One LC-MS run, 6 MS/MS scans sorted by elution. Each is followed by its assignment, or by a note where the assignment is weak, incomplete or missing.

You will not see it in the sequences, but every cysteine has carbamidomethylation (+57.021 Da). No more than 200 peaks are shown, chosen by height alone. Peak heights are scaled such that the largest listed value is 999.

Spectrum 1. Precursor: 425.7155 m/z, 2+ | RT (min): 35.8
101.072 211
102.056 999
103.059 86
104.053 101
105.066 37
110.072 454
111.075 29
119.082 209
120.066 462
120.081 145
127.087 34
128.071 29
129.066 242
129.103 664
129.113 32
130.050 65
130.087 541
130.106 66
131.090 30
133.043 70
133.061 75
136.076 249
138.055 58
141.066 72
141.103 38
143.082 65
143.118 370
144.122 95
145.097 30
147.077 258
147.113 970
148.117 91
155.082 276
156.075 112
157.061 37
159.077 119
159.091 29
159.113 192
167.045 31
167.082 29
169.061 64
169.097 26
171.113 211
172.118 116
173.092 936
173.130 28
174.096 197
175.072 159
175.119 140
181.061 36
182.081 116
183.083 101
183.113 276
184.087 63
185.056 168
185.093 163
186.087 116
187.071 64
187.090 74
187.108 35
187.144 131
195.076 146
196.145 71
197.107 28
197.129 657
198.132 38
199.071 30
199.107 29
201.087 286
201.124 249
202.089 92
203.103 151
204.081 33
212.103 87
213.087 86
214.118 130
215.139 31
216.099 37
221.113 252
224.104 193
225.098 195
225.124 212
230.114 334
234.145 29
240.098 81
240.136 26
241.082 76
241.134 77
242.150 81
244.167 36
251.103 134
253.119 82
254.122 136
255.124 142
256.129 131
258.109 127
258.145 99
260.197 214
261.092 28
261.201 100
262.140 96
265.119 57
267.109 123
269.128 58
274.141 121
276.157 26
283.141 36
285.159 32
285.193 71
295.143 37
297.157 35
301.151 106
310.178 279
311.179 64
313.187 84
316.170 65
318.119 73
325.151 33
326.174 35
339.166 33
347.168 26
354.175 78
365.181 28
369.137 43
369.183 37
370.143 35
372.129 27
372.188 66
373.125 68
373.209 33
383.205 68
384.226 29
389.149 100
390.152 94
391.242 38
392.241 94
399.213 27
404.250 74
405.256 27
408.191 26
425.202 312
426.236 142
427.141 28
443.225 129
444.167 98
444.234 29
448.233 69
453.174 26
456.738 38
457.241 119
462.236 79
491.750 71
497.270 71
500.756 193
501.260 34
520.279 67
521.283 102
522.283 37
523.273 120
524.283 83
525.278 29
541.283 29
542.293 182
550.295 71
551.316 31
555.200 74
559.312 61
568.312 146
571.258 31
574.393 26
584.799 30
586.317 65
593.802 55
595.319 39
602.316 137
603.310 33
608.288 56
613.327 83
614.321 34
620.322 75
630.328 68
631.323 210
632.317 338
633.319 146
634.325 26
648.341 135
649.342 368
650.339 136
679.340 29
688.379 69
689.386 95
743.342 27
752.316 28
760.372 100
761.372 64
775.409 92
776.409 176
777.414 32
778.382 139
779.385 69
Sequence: unknown
Neutral mass: 849.416 Da
A peptide near this m/z would explain some peaks: SSVSHSHFSGLK/3 at m/z 424.88, with y(1)+ 147.113, b(2)+ 175.072, y(2)+ 260.197, b(3)+ 274.141, y(4)+ 404.250, y(5)+ 551.316, y(6)+ 688.379, y(7)+ 775.409

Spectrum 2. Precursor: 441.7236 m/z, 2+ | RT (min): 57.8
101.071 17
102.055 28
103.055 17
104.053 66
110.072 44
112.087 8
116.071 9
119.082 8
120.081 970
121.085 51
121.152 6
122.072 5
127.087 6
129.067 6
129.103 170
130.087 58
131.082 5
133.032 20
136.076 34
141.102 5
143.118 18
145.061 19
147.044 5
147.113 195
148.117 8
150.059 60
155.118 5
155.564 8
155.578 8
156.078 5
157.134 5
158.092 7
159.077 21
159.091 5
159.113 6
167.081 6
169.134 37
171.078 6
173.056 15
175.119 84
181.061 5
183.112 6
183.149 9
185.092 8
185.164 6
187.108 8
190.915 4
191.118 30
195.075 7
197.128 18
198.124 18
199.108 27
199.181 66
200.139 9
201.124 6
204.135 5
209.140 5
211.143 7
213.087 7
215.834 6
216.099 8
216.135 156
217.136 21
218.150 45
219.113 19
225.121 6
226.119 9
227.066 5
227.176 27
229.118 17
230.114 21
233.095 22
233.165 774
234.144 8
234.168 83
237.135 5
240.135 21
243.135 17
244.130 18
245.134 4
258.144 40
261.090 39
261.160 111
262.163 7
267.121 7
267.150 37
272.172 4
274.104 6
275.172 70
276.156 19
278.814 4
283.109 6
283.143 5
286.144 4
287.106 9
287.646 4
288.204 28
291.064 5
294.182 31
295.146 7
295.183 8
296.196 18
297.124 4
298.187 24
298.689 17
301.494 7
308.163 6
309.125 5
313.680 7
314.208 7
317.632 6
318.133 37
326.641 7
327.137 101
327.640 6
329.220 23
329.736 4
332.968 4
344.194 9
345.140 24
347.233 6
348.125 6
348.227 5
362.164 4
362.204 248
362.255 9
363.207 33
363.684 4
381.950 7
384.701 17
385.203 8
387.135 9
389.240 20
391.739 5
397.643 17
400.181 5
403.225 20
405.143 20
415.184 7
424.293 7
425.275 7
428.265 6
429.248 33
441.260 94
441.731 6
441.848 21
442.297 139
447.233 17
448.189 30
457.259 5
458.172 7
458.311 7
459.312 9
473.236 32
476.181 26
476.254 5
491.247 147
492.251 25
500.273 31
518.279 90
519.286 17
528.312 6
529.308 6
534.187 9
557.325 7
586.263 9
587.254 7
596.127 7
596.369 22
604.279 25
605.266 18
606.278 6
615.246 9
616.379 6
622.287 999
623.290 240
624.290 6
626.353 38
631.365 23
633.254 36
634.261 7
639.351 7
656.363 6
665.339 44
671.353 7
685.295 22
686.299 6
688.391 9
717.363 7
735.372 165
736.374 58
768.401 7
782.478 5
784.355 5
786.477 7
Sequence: FIMESGAK (confident, 99%)
Intensity explained: 66% | Bond coverage: 7 of 7 | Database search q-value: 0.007 | Neutral mass: 881.433 Da
Peak labels:
101.071 internal GA-CO
102.055 imm(E)
104.053 imm(M)
120.081 imm(F)
121.085 imm(F) iso1
129.067 internal GA
129.103 y(1)-H2O+
130.087 y(1)-NH3+
145.061 internal SG
147.113 y(1)+
148.117 y(1)+ iso1
200.139 y(2)-H2O+
201.124 y(2)-NH3+
216.099 internal SGA
217.136 internal IM-CO
218.150 y(2)+
233.095 internal ME-CO
233.165 a(2)+
234.168 a(2)+ iso1
245.134 internal IM
258.144 y(3)-NH3+
261.090 internal ME
261.160 b(2)+
262.163 b(2)+ iso1
274.104 internal ESG
275.172 y(3)+
344.194 y(4)-H2O+
345.140 internal ESGA
348.125 internal MES
362.204 y(4)+
363.207 y(4)+ iso1
405.143 internal MESG
473.236 y(5)-H2O+
491.247 y(5)+
492.251 y(5)+ iso1
604.279 y(6)-H2O+
605.266 y(6)-NH3+
622.287 y(6)+
623.290 y(6)+ iso1
624.290 y(6)+ iso2
717.363 y(7)-H2O+
735.372 y(7)+
736.374 y(7)+ iso1

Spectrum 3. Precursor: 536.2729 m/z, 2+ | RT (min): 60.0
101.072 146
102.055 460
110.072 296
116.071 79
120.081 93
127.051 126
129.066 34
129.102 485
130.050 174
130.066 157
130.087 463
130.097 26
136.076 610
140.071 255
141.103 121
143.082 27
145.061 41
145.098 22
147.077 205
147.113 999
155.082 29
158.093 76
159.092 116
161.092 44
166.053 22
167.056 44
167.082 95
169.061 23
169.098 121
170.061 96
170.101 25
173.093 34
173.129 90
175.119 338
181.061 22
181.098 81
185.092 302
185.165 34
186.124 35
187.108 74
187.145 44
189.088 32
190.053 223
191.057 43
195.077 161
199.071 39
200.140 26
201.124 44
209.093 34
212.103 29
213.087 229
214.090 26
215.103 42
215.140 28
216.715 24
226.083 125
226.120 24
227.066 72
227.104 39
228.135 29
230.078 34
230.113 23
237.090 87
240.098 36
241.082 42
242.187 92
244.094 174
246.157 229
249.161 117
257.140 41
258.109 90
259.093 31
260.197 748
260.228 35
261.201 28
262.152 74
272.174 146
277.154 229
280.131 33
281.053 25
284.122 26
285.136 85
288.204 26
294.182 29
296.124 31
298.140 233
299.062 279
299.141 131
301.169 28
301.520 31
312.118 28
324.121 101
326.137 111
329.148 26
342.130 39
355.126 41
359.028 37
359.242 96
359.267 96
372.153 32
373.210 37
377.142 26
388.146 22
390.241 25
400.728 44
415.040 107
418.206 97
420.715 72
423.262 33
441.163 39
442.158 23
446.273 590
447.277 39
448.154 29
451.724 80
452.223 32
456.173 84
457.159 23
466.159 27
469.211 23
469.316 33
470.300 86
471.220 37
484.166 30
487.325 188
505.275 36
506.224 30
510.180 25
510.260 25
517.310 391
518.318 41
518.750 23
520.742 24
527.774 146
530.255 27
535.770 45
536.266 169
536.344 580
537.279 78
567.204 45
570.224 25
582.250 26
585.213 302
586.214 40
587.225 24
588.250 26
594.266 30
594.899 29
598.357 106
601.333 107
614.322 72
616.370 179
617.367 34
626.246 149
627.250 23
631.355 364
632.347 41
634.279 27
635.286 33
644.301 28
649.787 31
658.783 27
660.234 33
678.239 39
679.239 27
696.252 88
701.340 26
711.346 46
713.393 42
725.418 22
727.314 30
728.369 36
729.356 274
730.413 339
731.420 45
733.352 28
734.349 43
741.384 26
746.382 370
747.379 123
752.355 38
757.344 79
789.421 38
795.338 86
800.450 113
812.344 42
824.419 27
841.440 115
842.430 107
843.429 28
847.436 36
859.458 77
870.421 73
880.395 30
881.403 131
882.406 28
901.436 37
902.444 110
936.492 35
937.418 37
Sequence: (-17.03)-QTENEQVLK (probable, 90%)
Intensity explained: 32% | Bond coverage: 7 of 8 | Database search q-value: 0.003 | Neutral mass: 1070.531 Da
Peak labels:
101.072 imm(Q)
102.055 imm(E)
129.102 y(1)-H2O+
130.087 y(1)-NH3+
147.113 y(1)+
185.092 a(2)+
195.077 b(2)-H2O+
213.087 b(2)+
214.090 b(2)+ iso1
242.187 y(2)-H2O+
260.197 y(2)+
261.201 y(2)+ iso1
324.121 b(3)-H2O+
342.130 b(3)+
359.267 y(3)+
372.153 internal NEQ
456.173 b(4)+
469.316 y(4)-H2O+
470.300 y(4)-NH3+
471.220 internal NEQV
487.325 y(4)+
567.204 b(5)-H2O+
585.213 b(5)+
586.214 b(5)+ iso1
598.357 y(5)-H2O+
616.370 y(5)+
696.252 b(6)-NH3+
730.413 y(6)+
731.420 y(6)+ iso1
812.344 b(7)+
841.440 y(7)-H2O+
842.430 y(7)-NH3+
843.429 y(7)-NH3+ iso1
859.458 y(7)+

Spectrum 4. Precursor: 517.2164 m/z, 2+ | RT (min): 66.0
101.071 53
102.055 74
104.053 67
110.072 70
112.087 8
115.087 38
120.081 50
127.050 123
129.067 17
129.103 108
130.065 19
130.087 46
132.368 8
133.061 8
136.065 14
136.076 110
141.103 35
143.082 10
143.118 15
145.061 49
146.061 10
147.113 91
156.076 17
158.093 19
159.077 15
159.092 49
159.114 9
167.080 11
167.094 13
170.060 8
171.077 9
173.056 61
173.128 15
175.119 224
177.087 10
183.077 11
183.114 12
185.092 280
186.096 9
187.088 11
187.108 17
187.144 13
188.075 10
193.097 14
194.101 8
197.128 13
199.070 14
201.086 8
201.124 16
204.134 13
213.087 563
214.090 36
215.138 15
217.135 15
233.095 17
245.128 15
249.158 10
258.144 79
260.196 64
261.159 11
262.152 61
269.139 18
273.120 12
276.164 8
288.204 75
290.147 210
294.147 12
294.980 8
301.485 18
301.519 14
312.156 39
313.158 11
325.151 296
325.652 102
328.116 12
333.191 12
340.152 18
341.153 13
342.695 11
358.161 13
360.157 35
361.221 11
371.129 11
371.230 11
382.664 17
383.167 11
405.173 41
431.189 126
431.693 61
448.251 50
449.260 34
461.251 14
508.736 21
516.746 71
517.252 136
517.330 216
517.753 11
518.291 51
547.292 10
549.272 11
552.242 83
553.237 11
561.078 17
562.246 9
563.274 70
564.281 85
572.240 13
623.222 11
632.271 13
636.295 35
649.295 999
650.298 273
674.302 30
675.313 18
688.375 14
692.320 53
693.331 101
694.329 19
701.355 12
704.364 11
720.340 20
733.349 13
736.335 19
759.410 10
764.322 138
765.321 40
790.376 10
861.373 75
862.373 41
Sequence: GDPDPFDDR (confident, 98%)
Intensity explained: 57% | Bond coverage: 7 of 8 | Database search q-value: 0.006 | Neutral mass: 1032.418 Da
Peak labels:
112.087 imm(R-NH3)
120.081 imm(F)
145.061 a(2)+
158.093 y(1)-NH3+
173.056 b(2)+
175.119 y(1)+
185.092 internal DP-CO
186.096 internal DP-CO iso1
213.087 internal DP
214.090 internal DP iso1
217.135 internal PF-CO
245.128 internal PF
273.120 y(2)-NH3+
290.147 y(2)+
325.151 y(5)++
325.652 y(5)++ iso1
328.116 internal DPD
360.157 internal DPF
382.664 y(6)++
383.167 y(6)++ iso1
405.173 y(3)+
431.189 y(7)++
431.693 y(7)++ iso1
552.242 y(4)+
572.240 internal PDPFD
632.271 y(5)-NH3+
649.295 y(5)+
650.298 y(5)+ iso1
764.322 y(6)+
765.321 y(6)+ iso1
861.373 y(7)+
862.373 y(7)+ iso1

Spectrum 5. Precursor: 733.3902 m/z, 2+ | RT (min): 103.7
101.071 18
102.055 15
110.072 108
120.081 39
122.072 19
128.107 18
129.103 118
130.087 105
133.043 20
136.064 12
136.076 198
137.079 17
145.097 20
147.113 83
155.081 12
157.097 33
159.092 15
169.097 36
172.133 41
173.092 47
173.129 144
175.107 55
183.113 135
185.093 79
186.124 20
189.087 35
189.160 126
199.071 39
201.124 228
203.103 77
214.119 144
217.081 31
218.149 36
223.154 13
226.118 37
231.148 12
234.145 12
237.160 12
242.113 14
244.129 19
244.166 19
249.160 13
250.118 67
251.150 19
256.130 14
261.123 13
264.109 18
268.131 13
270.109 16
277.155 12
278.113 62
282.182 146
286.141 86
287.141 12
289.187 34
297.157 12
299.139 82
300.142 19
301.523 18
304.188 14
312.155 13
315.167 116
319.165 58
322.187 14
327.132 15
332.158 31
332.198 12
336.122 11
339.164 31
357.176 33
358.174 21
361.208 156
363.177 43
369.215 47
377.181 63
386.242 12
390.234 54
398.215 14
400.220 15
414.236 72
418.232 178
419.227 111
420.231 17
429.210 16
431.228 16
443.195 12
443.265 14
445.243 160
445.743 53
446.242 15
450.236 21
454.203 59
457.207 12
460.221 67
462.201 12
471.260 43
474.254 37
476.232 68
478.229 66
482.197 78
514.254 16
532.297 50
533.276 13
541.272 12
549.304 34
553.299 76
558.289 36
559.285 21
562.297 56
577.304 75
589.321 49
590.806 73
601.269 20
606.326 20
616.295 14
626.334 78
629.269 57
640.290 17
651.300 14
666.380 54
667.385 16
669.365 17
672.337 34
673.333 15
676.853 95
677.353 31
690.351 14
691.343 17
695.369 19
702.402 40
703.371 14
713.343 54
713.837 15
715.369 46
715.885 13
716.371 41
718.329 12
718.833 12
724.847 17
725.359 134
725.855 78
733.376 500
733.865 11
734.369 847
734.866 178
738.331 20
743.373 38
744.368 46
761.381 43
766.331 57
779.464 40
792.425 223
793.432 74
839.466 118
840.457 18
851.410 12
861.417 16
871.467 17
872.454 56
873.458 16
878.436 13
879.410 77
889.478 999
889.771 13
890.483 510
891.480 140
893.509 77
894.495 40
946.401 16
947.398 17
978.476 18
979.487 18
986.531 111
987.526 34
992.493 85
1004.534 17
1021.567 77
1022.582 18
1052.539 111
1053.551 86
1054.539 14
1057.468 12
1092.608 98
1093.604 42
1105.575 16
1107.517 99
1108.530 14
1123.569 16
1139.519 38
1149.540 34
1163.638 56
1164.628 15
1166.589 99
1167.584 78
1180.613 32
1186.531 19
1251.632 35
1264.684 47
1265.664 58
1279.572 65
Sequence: VTVNYPPYISNAK (confident, 99%)
Intensity explained: 39% | Bond coverage: 10 of 12 | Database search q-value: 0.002 | Neutral mass: 1464.766 Da
Peak labels:
129.103 y(1)-H2O+
130.087 y(1)-NH3+
136.076 imm(Y)
137.079 imm(Y) iso1
147.113 y(1)+
173.129 a(2)+
183.113 b(2)-H2O+
201.124 b(2)+
218.149 y(2)+
282.182 b(3)-H2O+
315.167 y(3)-NH3+
332.198 y(3)+
358.174 internal YPP
377.181 internal VNY
386.242 a(4)+
414.236 b(4)+
419.227 y(4)+
420.231 y(4)+ iso1
445.243 y(8)++
445.743 y(8)++ iso1
446.242 y(8)++ iso2
471.260 internal PPYI
478.229 internal TVNY
549.304 a(5)+
558.289 internal PPYIS
559.285 b(5)-H2O+
577.304 b(5)+
672.337 internal PPYISN
695.369 y(6)+
792.425 y(7)+
793.432 y(7)+ iso1
871.467 y(8)-H2O+
872.454 y(8)-NH3+
873.458 y(8)-NH3+ iso1
889.478 y(8)+
890.483 y(8)+ iso1
891.480 y(8)+ iso2
1052.539 y(9)+
1053.551 y(9)+ iso1
1166.589 y(10)+
1167.584 y(10)+ iso1
1265.664 y(11)+

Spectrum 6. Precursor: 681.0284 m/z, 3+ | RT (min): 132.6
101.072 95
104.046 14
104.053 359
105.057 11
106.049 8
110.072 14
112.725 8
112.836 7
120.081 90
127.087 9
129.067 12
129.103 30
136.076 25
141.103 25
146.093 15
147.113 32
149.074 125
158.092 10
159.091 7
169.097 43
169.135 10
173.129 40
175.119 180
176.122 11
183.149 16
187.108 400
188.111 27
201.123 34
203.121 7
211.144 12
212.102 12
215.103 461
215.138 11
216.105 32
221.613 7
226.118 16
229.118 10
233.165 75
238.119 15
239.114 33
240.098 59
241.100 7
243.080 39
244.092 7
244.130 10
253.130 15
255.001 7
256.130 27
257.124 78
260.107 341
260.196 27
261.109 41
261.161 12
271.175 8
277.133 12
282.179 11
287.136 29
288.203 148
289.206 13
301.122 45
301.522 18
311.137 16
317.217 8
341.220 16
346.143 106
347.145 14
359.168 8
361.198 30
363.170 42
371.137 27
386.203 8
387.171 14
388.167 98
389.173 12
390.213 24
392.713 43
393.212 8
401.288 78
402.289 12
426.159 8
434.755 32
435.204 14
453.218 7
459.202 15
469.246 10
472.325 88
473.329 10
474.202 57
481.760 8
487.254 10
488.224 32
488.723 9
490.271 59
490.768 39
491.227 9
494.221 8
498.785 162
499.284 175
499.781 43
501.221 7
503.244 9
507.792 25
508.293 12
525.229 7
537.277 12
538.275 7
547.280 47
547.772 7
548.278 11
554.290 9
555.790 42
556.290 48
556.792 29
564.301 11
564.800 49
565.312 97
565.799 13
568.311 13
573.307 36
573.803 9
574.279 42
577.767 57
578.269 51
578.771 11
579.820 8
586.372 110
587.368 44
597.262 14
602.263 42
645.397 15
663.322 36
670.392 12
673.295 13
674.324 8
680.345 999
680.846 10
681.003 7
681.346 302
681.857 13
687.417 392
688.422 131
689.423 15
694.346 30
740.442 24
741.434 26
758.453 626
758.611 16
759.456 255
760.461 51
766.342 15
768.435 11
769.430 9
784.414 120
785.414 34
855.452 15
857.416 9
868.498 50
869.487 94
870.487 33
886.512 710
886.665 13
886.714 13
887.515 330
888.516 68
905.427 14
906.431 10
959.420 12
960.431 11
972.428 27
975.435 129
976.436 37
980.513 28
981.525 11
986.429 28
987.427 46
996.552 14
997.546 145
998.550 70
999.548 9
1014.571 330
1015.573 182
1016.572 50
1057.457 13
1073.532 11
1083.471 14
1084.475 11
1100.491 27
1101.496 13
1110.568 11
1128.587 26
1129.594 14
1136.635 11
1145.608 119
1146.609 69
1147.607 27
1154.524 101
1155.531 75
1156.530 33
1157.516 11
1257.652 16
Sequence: none found
Neutral mass: 2040.063 Da
A peptide near this m/z would explain some peaks: DVMQQATNAILR/2 at m/z 680.36, with y(1)+ 175.119, b(2)+ 215.103, y(2)+ 288.203, b(3)+ 346.143, y(3)+ 401.288, y(4)+ 472.325, b(4)+ 474.202, b(5)+ 602.263, b(6)+ 673.295, y(6)+ 687.417, y(7)+ 758.453, y(8)+ 886.512, b(9)+ 959.420, y(9)+ 1014.571, y(10)+ 1145.608

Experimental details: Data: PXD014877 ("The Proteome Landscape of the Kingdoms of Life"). Sample details: organism: Gallus gallus; fraction: high-pH fraction 7. Proteins were cut into peptides with trypsin. MS/MS on Q Exactive, fragmentation by HCD.